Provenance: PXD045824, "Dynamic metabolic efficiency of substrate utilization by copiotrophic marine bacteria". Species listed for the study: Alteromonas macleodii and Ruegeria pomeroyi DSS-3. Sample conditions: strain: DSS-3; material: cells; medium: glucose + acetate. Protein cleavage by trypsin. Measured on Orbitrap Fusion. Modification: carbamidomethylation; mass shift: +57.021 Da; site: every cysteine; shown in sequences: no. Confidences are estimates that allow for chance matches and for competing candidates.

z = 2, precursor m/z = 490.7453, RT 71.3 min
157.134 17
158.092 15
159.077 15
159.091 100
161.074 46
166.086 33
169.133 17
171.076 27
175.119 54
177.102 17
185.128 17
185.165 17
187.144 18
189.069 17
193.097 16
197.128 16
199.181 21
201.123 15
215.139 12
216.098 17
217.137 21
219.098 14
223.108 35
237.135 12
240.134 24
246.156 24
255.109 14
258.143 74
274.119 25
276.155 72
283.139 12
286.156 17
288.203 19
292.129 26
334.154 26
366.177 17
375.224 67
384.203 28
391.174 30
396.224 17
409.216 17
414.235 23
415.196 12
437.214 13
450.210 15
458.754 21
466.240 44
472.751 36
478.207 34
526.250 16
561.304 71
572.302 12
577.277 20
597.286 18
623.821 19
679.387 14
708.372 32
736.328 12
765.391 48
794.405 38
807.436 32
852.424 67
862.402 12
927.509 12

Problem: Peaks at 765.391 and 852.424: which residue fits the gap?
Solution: The step is 87.033; serine (S) has residue mass 87.032 and matches it.

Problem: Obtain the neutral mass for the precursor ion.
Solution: From (m/z − 1.00728) × 2 we get 979.476 Da.

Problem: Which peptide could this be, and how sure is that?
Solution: GASGFWVEK, probability 99%

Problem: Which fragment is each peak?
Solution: W immonium (159.091) | y2-H2O (258.143) | y2 (276.155) | y4 (561.304) | y3 (375.224) | y7 (852.424) | y6 (765.391) | int(SGFW) (478.207) | y5 (708.372) | int(GFW) (391.174) | int(SGF) (292.129) | int(SGF-H2O) (274.119) | b3 (216.098) | b4-H2O (255.109) | int(WVE) (415.196)

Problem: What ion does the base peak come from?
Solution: The ion W immonium gives the peak at m/z 159.091; it corresponds to the immonium ion of tryptophan.

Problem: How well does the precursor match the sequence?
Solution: Expected m/z 490.7454; deviation -0.3 ppm.

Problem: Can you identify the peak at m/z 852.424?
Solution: At m/z 852.424 the ion is y7, which denotes the last 7 residues (SGFWVEK), charge 1+.

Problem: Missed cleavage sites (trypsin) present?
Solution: It has none.